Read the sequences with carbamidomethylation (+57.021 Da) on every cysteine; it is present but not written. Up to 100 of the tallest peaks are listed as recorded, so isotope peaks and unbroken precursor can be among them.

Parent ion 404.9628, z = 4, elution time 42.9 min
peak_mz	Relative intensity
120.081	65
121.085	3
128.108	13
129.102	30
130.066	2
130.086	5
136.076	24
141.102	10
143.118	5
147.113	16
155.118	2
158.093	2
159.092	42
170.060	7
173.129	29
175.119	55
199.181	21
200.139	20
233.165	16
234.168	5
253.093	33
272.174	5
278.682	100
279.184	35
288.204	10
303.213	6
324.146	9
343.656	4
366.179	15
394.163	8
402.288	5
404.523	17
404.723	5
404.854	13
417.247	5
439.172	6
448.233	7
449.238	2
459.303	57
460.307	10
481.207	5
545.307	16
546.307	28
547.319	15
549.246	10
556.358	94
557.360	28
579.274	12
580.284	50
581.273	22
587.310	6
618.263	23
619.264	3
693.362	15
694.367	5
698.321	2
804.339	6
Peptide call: GSIWHDLHDPGVKR [0.99]
Modified residues: none; Molecular formula: C72H109N23O20; Precursor mass error: +0.1 ppm; Explained intensity: 50%; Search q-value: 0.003
Fragment assignments: {"175.119": "y1", "303.213": "y2", "402.288": "y3", "459.303": "y4", "556.358": "y5", "278.682": "y5++", "587.310": "y10++", "581.273": "b5", "158.093": "y1-NH3", "253.093": "int. HD", "324.146": "int. WH", "366.179": "int. HDL", "439.172": "int. WHD", "481.207": "int. DLHD", "159.092": "W immonium", "279.184": "y5++ isotope", "460.307": "y4 isotope", "557.360": "y5 isotope"}

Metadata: Sample organism: Arabidopsis thaliana. Conditions of this sample: strain: Col-0; material: roots; treatment: naphthyl acetic acid; dose: 5 µM; time: 3 days after treatment (17 days growth); medium: 0.3x Murashige and Skoog, 1% sucrose, liquid; extract: anti-GFP co-immunoprecipitation of crosslinked microsomes. Proteolysis: trypsin. Acquisition was done on Q Exactive.